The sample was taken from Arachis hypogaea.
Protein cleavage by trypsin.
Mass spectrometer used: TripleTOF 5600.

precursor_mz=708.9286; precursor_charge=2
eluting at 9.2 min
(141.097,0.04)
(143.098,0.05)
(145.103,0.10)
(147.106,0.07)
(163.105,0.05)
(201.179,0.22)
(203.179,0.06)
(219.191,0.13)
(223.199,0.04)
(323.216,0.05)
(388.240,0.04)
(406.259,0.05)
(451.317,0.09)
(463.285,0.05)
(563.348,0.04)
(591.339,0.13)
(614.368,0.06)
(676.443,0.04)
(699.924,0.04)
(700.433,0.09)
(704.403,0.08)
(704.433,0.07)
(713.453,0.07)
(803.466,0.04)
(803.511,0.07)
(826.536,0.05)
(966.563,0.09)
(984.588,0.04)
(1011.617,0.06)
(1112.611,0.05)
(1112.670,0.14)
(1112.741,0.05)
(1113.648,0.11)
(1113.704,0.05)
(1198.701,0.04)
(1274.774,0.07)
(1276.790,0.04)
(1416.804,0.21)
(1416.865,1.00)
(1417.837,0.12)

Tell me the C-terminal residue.
Lysine, written K.

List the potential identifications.
* [+304.2054]-TGQIVYK[+304.2054] | very high, 99%

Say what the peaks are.
451.317 (y_1 +K[+304.2054]); 713.453 (y_3 +VY); 826.536 (y_4 +I); 1011.617 (y_6 +GQ); 406.259 (b_1 +[+304.2054]-T); 463.285 (b_2 +G); 591.339 (b_3 +Q); 704.433 (b_4 +I); 966.563 (b_6 +VY); 563.348 (a_3); 699.924 (parent-H2O^2); 700.433 (parent-NH3^2); 1416.865 (parent)

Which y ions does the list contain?
y1, y3, y4 and y6.